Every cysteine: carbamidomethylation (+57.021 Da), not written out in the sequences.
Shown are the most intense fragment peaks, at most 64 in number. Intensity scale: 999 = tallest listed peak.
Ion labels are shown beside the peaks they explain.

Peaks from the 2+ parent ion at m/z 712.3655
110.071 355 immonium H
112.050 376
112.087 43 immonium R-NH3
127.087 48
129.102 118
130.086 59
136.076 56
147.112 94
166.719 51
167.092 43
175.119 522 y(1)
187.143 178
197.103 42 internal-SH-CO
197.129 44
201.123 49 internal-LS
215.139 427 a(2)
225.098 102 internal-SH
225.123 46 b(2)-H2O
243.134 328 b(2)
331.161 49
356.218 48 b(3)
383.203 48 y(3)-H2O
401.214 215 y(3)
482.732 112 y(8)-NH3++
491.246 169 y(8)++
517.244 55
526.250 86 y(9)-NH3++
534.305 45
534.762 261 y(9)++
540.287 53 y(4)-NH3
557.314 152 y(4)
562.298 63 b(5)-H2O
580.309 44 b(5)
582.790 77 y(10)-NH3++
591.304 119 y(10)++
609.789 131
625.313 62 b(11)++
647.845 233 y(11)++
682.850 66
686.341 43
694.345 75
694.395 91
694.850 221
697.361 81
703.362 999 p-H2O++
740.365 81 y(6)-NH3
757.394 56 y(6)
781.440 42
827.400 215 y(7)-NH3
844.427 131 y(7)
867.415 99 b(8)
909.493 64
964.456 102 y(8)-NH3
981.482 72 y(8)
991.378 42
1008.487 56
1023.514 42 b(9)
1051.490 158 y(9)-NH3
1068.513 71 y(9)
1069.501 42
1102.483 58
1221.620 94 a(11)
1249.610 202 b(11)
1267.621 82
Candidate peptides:
#1 ELLSHSAERPER, probability 99%
Mods: none
Formula: C59H98N20O21
Theoretical neutral mass: 1422.7215 Da
Precursor mass error: -3.6 ppm
Matched intensity: 72%
Backbone bonds with an ion: 9 of 11
Source protein: Guanine nucleotide exchange factor VAV2 (VAV2, P52735)
Species: Homo sapiens
Neutral mass: 1422.716 Da
Order not shown by the fragments: A7-E8, P10-E11

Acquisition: Sample: Homo sapiens. Sample conditions: clinical group: histologically normal; time: adult; material: liver; extract: basic reversed-phase peptide fractionation; method: basic reversed-phase fractionation, LTQ Orbitrap Velos; fraction: 11. The protease used was trypsin. Acquired with HCD fragmentation.